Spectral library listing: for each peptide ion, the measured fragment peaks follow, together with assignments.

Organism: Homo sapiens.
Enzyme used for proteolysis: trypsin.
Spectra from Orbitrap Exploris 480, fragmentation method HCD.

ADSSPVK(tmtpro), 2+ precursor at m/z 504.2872
115.086 2
141.066 12
147.076 5 SS-CO internal
157.060 12 SS-H2O internal
157.097 6 SP-CO internal
159.076 13 a2
169.133 38 PV-CO internal
175.071 3 SS internal
185.055 4 DS-H2O internal
185.092 4 SP internal
187.071 30 b2
197.128 10 PV internal
203.066 2 DS internal
208.108 2
229.081 4
233.180 5
236.102 2
244.092 2
254.077 3
256.092 26 b3-H2O
272.087 3
274.103 8 b3
282.071 2
297.119 4
298.103 5
305.214 4 cleaved tag
315.129 5
316.113 2
324.223 36
325.113 7
343.124 7 b4-H2O
388.287 4
393.245 2
450.316 2
451.319 100 y1
550.387 51 y2
560.371 3
647.439 70 y3
734.471 5 y4
821.504 2 y5
Probability: 99%

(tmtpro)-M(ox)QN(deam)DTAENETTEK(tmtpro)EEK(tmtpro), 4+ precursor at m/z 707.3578
226.082 28
230.170 42
244.092 32 QN(deam) internal
305.214 53 cleaved tag
348.170 22
388.287 44
438.197 21
447.202 42
451.319 74 y1
452.249 100 b1
456.207 63
468.723 18
482.721 23
562.351 30 y2-H2O
571.356 60 y4++
580.307 39 b2
580.361 50 y2
631.335 18 b3-CH4SO
635.877 55 y5++
677.790 24
679.408 21
686.401 85 y6++
691.393 19 y3-H2O
695.334 34 b3
709.404 60 y3
736.924 87 y7++
746.362 29 b4-CH4SO
778.427 27
792.442 20 y8-H2O++
801.447 31 y8++
810.357 57 b4
858.467 49 y9++
893.396 24 b5-H2O
911.408 54 b5
922.987 25 y10++
982.444 44 b6
1111.487 30 b7
1253.640 24
1256.649 32
1258.655 28
Probability: 90%
Other contenders: (tmtpro)-M(ox)Q(deam)NDTAENETTEK(tmtpro)EEK(tmtpro) - 10%

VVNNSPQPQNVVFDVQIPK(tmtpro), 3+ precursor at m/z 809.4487
120.080 12 Imm-F
171.149 7 a2
187.107 4
199.143 4 b2
214.154 4
226.118 8 PQ internal
228.134 5 VQ internal
229.092 4 NN internal
230.170 7
233.180 5
263.102 5 FD internal
274.689 11 y2++
305.214 9 cleaved tag
313.186 4 b3
321.208 21
323.224 6
340.161 8 PQN internal
362.170 6 VFD internal
388.287 6
436.235 5
439.229 9 PQNV internal
451.319 26 y1
514.260 8 b5
538.298 5 PQNVV internal
538.350 10
547.368 5
548.371 100 y2
580.340 3
589.300 5
609.387 10
661.455 7 y3
664.339 6 PQPQNV internal
694.473 11
696.419 8
722.344 4 b7-NH3
739.372 8 b7
791.492 6
800.391 8
1078.525 4 b10
1177.592 4 b11
Probability: 99%

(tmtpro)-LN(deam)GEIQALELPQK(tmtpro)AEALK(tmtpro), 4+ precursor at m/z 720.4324
110.071 10
120.080 28
136.075 11
159.091 8
185.128 9 AL internal
230.170 13
233.180 10
242.149 13 IQ internal
243.134 10 EI internal
277.223 16
305.214 33 cleaved tag
323.224 94
376.287 33
388.287 12
416.740 20
418.298 12 b1
451.319 49 y1
480.769 18
516.287 28
533.324 10 b2
564.403 15 y2
590.344 12 b3
634.414 9 y6++
634.912 9 y6++ iso1
635.442 15 y3
647.366 12
689.423 11
702.461 11
746.469 8 y4-H2O
746.969 100 y8++
760.451 27
803.513 8 y9++
832.471 38 b5
835.518 13 y5
858.499 11 PQK(tmtpro)AE internal
868.035 10 y10++
960.529 21 b6
1031.568 24 b7
1273.695 9 b9
1332.800 10
Probability: 99%